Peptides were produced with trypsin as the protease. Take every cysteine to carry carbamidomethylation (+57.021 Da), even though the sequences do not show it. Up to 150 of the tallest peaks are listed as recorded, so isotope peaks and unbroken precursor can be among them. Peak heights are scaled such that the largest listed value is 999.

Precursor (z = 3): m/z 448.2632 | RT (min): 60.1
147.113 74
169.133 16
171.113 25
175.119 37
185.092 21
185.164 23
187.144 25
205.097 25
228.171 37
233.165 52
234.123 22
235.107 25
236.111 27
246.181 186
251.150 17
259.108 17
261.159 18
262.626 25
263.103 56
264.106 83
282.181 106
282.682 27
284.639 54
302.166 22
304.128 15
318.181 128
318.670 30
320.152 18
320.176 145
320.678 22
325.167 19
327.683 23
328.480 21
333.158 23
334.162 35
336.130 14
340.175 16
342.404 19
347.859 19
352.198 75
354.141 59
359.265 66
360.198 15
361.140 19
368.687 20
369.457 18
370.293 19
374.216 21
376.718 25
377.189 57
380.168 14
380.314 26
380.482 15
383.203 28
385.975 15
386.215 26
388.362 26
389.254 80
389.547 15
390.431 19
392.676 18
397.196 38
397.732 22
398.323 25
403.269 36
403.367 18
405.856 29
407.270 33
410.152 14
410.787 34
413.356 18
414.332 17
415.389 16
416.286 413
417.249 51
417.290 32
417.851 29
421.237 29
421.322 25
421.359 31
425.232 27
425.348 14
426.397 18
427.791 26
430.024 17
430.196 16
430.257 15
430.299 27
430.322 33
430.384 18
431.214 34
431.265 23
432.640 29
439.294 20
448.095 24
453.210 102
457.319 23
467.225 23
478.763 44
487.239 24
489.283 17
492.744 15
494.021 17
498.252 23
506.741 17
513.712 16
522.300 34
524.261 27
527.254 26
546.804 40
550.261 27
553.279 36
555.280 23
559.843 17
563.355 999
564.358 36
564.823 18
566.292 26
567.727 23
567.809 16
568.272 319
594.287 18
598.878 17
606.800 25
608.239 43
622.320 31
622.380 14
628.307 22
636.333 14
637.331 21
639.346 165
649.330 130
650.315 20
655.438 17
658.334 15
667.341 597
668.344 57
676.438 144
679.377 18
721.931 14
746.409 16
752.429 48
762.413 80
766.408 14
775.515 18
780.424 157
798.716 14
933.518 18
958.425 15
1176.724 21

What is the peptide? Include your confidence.
TLHTDVLFGLVK
Conf.: 99%

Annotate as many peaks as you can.
147.113 y1, 246.181 y2, 359.265 y3, 416.286 y4, 563.355 y5, 282.181 y5^2, 676.438 y6, 564.823 y10^2, 352.198 b3, 568.272 b5, 284.639 b5^2, 667.341 b6, 780.424 b7, 228.171 y2-H2O, 550.261 b5-H2O, 649.330 b6-H2O, 325.167 b6-H2O^2, 762.413 b7-H2O, 187.144 a2, 639.346 a6, 752.429 a7, 171.113 internal GL, 205.097 internal FG, 233.165 internal LF-CO, 251.150 internal LH, 261.159 internal LF, 318.181 internal LFG, 336.130 internal HTD-H2O, 354.141 internal HTD, 417.249 internal VLFG, 431.265 internal LFGL, 453.210 internal HTDV, 467.225 internal LHTD, 282.682 y5^2+i, 417.290 y4+i, 564.358 y5+i, 668.344 b6+i